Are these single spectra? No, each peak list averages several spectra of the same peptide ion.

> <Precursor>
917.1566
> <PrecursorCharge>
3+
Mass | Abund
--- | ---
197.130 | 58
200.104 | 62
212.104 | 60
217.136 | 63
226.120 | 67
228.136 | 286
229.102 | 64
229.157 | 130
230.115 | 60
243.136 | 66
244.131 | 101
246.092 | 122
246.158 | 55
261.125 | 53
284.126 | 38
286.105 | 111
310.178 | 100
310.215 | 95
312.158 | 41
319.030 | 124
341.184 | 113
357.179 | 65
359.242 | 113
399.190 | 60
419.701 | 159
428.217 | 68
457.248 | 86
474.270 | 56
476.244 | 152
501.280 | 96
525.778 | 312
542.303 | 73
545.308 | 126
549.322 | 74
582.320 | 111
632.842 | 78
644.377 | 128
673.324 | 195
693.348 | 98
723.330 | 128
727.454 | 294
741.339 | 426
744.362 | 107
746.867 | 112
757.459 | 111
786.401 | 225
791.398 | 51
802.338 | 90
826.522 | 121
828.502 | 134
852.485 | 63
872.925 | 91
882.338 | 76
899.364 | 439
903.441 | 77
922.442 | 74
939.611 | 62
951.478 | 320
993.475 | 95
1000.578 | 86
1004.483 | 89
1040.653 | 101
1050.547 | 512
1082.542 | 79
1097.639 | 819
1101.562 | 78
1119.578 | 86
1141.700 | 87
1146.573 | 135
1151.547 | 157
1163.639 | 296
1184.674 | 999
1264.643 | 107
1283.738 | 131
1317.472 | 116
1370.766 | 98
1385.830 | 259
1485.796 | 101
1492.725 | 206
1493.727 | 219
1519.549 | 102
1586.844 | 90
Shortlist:
  HMNGSTLPLVITDSVSPTAALVADIAR [99%]
Mods: none
Molecular formula: C119H201N33O39S
Monoisotopic mass: 2748.4480 Da
Matched intensity: 52%
Interpreted peaks: int TAA-H2O = 226.120, int TAA = 244.131, int MN = 246.092, y2 = 246.158, int PLV = 310.215, int PTAA = 341.184, int SPTA = 357.179, y3 = 359.242, b8 2+ = 419.701, y4-NH3 = 457.248, y4 = 474.270, b9 2+ = 476.244, b10 2+ = 525.778, y5 = 545.308, y11 2+ = 549.322, b11 2+ = 582.320, b12 2+ = 632.842, y6 = 644.377, b7-H2O = 723.330, b7 = 741.339, y7 = 757.459, y8 = 828.502, b9 = 951.478, y10 = 1000.578, b10 = 1050.547, y11 = 1097.639, b11 = 1163.639, y12 = 1184.674, y13 = 1283.738, y14 = 1370.766, y15 = 1485.796, y16 = 1586.844

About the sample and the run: Species: Escherichia coli. Fragmentation | HCD.